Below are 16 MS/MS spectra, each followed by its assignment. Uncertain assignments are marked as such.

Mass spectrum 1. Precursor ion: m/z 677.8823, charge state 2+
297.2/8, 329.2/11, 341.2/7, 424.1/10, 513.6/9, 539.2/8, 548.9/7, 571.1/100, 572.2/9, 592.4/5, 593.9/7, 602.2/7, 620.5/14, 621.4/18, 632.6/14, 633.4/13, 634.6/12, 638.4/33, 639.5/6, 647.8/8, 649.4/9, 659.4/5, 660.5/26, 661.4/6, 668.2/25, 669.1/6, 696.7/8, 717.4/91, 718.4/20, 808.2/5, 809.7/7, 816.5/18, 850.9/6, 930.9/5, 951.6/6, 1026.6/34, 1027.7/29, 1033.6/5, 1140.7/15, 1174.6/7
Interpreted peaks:
717.4 y7
816.5 y8 +V
1026.6 y10 +PL
1140.7 y11 +N
571.1 y11++
329.2 b3 +TIN
539.2 b5 +PL
638.4 b6 +V
602.2 y6-H2O
621.4 b6-NH3
620.5 y6 or b6-H2O
639.5 b6 iso1
Call: TINPLVPSDTVAK (90%)

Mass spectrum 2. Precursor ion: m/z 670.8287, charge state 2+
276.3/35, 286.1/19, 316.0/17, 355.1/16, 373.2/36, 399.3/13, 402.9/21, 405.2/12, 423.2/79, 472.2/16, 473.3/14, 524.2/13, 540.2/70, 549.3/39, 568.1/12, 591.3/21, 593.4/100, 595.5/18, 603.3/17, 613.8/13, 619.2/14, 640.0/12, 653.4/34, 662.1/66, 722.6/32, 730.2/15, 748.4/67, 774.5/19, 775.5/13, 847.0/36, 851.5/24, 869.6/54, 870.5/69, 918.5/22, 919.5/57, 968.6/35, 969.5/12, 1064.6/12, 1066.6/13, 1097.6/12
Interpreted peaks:
276.3 y2 +TR
423.2 y3 +F
593.4 y5 +GI
722.6 y6 +E
869.6 y7 +F
968.6 y8 +V
549.3 y9++ +Q
373.2 b3 +DEQ
472.2 b4 +V
619.2 b5 +F
748.4 b6 +E
918.5 b8 +GI
405.2 y3-H2O
851.5 y7-H2O
355.1 b3-H2O
662.1 prec-H2O++
969.5 y8 iso1
Call: DEQVFEGIFTR (99%)

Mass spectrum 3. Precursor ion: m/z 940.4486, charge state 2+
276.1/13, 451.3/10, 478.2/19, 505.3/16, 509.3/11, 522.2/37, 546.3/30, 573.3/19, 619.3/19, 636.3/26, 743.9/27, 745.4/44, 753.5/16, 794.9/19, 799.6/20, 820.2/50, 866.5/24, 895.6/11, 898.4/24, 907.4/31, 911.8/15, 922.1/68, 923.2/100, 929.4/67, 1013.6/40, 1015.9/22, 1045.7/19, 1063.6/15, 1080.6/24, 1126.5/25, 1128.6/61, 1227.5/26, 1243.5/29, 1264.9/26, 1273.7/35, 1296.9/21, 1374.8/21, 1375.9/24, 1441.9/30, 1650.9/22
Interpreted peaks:
522.2 y4
636.3 y5 +N
799.6 y6 +Y
898.4 y7 +V
1013.6 y8 +D
1126.5 y9 +I
1273.7 y10 +F
1374.8 y11 +T
505.3 b4
753.5 b6 +TF
866.5 b7 +I
1080.6 b9 +DV
1243.5 b10 +Y
619.3 y5-NH3
1063.6 b9-NH3
Call: QTFQTFIDVYNEM[Oxidation]VK via the M+1 peak (99%)

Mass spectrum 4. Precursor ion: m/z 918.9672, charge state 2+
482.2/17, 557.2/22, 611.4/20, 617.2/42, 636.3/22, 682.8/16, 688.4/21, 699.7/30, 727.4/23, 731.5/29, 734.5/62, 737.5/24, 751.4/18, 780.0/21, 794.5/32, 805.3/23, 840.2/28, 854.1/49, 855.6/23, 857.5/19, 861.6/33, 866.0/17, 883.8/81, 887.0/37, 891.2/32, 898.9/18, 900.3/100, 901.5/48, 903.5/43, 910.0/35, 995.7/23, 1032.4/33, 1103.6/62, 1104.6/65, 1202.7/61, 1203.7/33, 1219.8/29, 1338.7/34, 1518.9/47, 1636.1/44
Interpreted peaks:
731.5 y7
1032.4 y10 +GED
1103.6 y11 +A
1202.7 y12 +V
780.0 y15++ +KEV
734.5 b6
805.3 b7 +A
1518.9 b14
910.0 prec-H2O++
1203.7 y12 iso1
Call: YDKEVVAGEDSLIVN[Deamidated]GK (65%)

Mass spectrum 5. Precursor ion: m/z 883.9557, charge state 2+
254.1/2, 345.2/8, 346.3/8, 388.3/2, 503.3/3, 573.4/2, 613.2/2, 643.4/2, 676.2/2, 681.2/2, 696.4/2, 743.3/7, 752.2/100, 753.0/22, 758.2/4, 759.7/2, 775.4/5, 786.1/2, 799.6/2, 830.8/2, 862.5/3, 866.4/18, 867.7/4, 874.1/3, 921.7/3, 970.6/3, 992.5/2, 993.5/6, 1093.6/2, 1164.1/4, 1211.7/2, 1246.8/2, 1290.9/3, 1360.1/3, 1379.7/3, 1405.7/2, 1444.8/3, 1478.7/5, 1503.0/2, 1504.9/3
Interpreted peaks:
388.3 y3 +VNR
921.7 y8
992.5 y9 +A
1503.0 y15
752.2 y15++
775.4 b8
1379.7 b14
1478.7 b15 +V
345.2 b3-NH3
Call: YTPN[Deamidated]GAAVATFTLAVNR (90%)

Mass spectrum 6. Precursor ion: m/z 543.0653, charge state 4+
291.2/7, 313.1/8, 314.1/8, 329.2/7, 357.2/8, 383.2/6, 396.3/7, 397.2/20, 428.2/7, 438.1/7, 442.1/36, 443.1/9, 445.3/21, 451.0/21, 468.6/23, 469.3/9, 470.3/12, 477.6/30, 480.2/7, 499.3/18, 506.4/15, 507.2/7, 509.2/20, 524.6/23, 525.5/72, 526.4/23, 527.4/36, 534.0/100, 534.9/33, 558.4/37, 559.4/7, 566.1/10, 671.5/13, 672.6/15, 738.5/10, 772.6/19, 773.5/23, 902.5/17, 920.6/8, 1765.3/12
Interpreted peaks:
291.2 y3 +SGK
445.3 y5 +GP
558.4 y6 +I
329.2 y7++ +V
772.6 y8 +D
428.2 y5-NH3
559.4 y6 iso1
Call: ILTMTINPDKIRDVIGPSGK via the M+1 peak (65%)

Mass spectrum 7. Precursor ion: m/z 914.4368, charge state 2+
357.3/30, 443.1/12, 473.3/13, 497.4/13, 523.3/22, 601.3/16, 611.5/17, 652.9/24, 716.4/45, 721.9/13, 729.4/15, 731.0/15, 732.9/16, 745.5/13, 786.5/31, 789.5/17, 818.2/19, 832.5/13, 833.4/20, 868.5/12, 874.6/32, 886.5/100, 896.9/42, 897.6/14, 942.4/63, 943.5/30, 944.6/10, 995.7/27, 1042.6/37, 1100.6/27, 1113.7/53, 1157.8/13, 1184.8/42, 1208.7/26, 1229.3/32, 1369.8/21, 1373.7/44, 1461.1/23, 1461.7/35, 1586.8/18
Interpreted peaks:
729.4 y6
786.5 y7 +G
942.4 y9 +GV
716.4 b6
886.5 b8 +GI
1042.6 b10 +GV
731.0 b14++
868.5 b8-H2O
745.5 a7
Call: KDTEELGIGVGDFVSFD (90%)

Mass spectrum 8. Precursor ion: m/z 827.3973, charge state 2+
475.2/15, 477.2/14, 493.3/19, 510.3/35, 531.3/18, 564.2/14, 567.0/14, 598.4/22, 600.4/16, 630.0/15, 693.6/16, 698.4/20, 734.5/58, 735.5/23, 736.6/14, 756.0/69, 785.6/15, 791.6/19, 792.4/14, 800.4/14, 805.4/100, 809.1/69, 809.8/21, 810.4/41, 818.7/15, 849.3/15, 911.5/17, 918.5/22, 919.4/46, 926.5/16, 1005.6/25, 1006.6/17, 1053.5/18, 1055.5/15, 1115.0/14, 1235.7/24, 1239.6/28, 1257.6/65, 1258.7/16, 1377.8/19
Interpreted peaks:
734.5 y6
805.4 y7 +A
918.5 y8 +L
1005.6 y9 +S
1239.6 y11 +SF
791.6 y14++ +DQV
919.4 b9
1377.8 b13
1006.6 y9 iso1
Call: ADQVSFSLAPDM[Oxidation]VEK via the M+1 peak (99%)

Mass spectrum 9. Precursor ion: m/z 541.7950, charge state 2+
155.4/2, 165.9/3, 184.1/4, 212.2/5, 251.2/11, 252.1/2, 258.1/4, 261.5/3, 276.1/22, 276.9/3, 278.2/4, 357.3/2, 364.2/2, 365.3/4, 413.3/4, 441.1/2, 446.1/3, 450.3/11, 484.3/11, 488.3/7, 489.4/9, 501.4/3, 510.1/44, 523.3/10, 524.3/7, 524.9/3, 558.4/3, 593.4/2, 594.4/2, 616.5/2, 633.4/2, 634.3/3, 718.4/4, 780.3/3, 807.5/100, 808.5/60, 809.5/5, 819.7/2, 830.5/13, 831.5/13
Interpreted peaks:
278.2 y2 +MK
488.3 y4 +PI
718.4 y6 +DD
251.2 b2 +LH
594.4 b5 +IDD
Call: LHIDDPIMK via the M+1 peak (35%)

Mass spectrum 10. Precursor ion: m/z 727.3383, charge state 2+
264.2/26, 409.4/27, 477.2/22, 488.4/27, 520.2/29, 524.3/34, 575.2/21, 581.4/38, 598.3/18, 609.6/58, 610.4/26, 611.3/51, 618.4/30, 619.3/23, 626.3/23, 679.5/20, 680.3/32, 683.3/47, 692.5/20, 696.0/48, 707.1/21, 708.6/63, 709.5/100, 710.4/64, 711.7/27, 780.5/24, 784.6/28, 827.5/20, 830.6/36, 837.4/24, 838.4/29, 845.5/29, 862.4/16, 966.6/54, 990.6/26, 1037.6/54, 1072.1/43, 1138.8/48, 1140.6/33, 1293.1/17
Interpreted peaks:
609.6 y5
708.6 y6 +V
837.4 y7 +E
966.6 y8 +E
1037.6 y9 +A
1138.8 y10 +T
488.4 b5
845.5 b8 +EEV
827.5 b8-H2O
Call: TDVTAEEVN[Deamidated]EAFK (90%)

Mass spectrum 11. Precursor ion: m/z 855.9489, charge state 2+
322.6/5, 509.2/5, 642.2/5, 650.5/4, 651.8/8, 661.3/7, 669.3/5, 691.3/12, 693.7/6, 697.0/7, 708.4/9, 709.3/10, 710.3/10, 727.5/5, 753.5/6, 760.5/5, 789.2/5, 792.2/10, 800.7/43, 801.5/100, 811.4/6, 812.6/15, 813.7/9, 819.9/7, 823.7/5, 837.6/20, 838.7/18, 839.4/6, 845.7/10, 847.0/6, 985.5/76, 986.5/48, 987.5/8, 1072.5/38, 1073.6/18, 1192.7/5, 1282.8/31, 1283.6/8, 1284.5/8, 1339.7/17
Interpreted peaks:
985.5 y9
1072.5 y10 +S
1282.8 y12 +PL
1339.7 y13 +G
661.3 y13-H2O++
509.2 b6-NH3
708.4 b8-H2O
709.3 b8-NH3
847.0 prec-H2O++
986.5 y9 iso1
1073.6 y10 iso1
1283.6 y12 iso1
Call: IGNSGPLSPEIEEAVAK (90%)

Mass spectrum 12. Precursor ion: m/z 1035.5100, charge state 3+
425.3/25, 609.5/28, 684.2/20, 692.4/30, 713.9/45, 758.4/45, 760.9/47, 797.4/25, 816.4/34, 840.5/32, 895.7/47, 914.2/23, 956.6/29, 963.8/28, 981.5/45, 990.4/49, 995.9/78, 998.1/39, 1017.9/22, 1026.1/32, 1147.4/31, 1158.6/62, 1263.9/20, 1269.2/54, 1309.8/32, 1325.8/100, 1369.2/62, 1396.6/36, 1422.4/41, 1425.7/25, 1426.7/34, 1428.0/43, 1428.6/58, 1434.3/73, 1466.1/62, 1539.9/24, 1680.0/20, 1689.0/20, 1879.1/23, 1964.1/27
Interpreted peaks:
425.3 y3 +HLR
895.7 y7
1325.8 y11
1426.7 y12 +T
713.9 y12++
1539.9 y13 +L
1369.2 y25++
956.6 y26+++ +E
1466.1 b27++
797.4 b8-H2O
1964.1 b19-H2O
Call: THESDTGSPEVQIAILTDSIN[Deamidated]NLNEHLR (55%); THESDTGSPEVQIAILTDSINN[Deamidated]LNEHLR (15%); THESDTGSPEVQIAILTDSINNLN[Deamidated]EHLR (10%)
Too few site-determining ions to place the modification firmly.

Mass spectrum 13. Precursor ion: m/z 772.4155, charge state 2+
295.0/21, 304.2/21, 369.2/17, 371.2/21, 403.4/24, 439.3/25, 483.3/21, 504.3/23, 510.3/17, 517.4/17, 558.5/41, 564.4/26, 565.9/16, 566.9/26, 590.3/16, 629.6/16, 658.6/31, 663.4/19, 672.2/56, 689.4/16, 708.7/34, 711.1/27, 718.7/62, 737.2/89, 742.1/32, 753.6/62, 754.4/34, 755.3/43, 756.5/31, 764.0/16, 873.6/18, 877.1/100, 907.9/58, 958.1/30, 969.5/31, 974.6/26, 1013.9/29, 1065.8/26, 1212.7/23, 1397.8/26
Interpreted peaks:
558.5 y6
629.6 y7 +A
439.3 y9++ +FT
974.6 y10 +P
565.9 y11++ +R
672.2 y13++ +PD
1212.7 b11
1397.8 b14 +GGA
969.5 b9-NH3
Call: SNPDRPFTAIIGGAK (99%)

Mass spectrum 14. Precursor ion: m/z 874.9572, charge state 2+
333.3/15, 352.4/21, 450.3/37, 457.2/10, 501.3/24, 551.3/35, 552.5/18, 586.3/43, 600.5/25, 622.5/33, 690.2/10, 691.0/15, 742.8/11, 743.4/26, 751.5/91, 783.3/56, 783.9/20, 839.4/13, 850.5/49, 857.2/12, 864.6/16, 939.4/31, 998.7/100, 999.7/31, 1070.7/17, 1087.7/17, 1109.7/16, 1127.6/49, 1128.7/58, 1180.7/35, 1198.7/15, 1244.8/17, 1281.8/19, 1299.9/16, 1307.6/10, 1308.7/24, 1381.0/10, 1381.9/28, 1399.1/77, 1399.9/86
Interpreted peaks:
450.3 y4
551.3 y5 +T
622.5 y6 +A
751.5 y7 +E
864.6 y8 +L
1307.6 y12
998.7 b9
1127.6 b10 +E
1198.7 b11 +A
1299.9 b12 +T
333.3 y3-H2O
1087.7 y10-H2O
1109.7 b10-H2O
1180.7 b11-H2O
1281.8 b12-H2O
1381.0 b13-H2O
1381.9 b13-NH3
501.3 a5
999.7 b9 iso1
Call: ISLQSDQLLEATVGQF (90%)

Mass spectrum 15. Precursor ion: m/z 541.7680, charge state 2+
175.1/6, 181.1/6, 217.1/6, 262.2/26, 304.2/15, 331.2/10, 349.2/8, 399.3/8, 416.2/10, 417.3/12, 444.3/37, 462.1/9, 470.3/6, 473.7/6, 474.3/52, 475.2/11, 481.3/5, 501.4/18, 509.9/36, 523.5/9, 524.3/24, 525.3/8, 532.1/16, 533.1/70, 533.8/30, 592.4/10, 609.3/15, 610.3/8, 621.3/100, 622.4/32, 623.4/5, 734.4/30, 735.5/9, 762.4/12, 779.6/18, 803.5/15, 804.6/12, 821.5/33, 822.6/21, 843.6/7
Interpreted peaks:
175.1 y1 +R
304.2 y2 +E
417.3 y3 +L
474.3 y4 +G
621.3 y5 +F
734.4 y6 +I
821.5 y7 +S
262.2 b2 +M[Oxidation]N
349.2 b3 +S
462.1 b4 +I
609.3 b5 +F
399.3 y3-H2O
803.5 y7-H2O
331.2 b3-H2O
444.3 b4-H2O
762.4 b7-NH3
533.1 prec-H2O++
475.2 y4 iso1
610.3 b5 iso1
622.4 y5 iso1
735.5 y6 iso1
822.6 y7 iso1
Call: M[Oxidation]NSIFGLER (99%)

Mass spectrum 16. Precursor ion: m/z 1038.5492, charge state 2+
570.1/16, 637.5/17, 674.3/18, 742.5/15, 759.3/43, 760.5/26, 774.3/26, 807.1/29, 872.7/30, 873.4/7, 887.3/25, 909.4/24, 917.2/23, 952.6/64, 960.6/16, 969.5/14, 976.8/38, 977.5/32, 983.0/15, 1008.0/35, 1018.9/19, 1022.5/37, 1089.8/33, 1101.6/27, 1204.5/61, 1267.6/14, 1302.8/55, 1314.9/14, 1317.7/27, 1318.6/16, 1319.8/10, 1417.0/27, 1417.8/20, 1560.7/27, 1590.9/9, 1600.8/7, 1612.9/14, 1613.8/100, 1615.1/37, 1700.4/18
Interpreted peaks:
774.3 y8
976.8 y10 +SD
1089.8 y11 +I
1204.5 y12 +D
1317.7 y13 +L
1417.0 y14 +V
1612.9 y16 +PV
807.1 y16++
952.6 y18++ +QY
759.3 b7
872.7 b8 +L
1302.8 b12
742.5 b7-NH3
969.5 b9-H2O
760.5 b7 iso1
1318.6 y13 iso1
Call: TAQYPVVLDISDADASAVIK (90%)

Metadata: Organism(s): Bacillus subtilis subsp. subtilis str. 168. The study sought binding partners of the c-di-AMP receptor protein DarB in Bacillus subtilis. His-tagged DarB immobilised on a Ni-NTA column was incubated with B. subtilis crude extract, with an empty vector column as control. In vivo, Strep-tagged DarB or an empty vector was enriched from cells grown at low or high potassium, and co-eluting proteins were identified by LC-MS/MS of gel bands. Experimental condition: strain: 168; material: affinity pull-down eluate; extract: SDS-PAGE gel band, in-gel trypsin digest. Enzyme: trypsin. The fragments were produced by CID. MS2 resolution: low (0.5 m/z tolerance).